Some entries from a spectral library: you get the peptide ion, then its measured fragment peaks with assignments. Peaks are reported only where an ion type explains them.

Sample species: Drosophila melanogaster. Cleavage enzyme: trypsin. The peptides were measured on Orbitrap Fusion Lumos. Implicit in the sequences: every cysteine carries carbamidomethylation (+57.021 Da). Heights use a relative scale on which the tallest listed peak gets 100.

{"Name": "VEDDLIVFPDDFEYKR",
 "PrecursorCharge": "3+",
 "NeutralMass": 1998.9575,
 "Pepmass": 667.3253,
 "ions": [[175.119,2,"y1"],[201.123,11,"a2"],[213.160,3,"internal IV"],[229.118,7,"b2"],[344.147,10,"b3"],[429.215,4,"y6^2"],[457.229,7,"internal DDLI"],[459.168,3,"b4"],[572.258,5,"b5"],[608.783,13,"y9^2"],[658.313,4,"y10^2"],[685.337,5,"b6"],[742.396,6,"y5"],[857.407,7,"y6"],[972.448,5,"y7"],[1069.493,100,"y8"],[1216.553,37,"y9"],[1315.636,20,"y10"]]}
Confidence: firm, 99%